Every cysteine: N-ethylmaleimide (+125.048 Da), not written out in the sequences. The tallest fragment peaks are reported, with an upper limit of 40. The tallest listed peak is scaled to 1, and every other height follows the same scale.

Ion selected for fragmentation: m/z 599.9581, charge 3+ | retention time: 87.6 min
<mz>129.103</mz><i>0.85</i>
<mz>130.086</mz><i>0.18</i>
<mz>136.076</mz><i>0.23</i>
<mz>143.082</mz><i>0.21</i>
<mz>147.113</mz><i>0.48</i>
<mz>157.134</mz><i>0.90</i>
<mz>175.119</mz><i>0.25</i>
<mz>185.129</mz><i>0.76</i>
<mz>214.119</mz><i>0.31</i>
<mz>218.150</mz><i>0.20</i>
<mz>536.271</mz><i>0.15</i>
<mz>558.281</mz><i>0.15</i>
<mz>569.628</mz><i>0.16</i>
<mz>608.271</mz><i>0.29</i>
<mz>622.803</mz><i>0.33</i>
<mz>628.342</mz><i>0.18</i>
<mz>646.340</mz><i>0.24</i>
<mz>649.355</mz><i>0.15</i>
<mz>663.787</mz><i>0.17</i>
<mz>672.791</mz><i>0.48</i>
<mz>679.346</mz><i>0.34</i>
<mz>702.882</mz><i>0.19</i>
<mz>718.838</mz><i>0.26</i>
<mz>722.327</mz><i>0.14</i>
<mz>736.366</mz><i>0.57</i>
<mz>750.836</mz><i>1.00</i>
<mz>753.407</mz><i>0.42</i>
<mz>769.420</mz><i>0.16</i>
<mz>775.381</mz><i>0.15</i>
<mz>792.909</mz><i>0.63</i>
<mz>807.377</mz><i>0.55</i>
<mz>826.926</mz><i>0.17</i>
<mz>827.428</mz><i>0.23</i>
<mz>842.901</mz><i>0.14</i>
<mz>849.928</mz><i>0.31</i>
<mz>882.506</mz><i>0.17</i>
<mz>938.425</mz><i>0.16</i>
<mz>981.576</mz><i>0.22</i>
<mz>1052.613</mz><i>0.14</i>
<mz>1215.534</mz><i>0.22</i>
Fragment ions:
ion	m/z
y1-H2O	129.103
y1-NH3	130.086
imm(Y)	136.076
y1	147.113
a2	157.134
b2	185.129
y11^2+	608.271
y12-H2O^2+	663.787
y12^2+	672.791
y14-CH4SO^2+	718.838
y13^2+	722.327
y14^2+	750.836
y15-CH4SO^2+	775.381
y15^2+	807.377
y16^2+	842.901
y8	938.425
y11	1215.534
Best candidate: LAIGVEGGYNESDM[+15.9949]AKK
How sure: 99%
Other candidates: nothing close
Modified residues: oxidation on M14
Theoretical neutral mass: 1796.8615 Da
Matched intensity: 54%
Bonds covered: 8 of 16
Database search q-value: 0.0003
Species: Drosophila melanogaster
Observed mass: 1796.852 Da

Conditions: Organism(s): Drosophila melanogaster. Experimental condition: strain: S2R+; material: cells; genotype: control knockdown (lacZ dsRNA). Proteins were proteolysed with trypsin. Spectra were recorded on Q Exactive Plus using HCD fragmentation.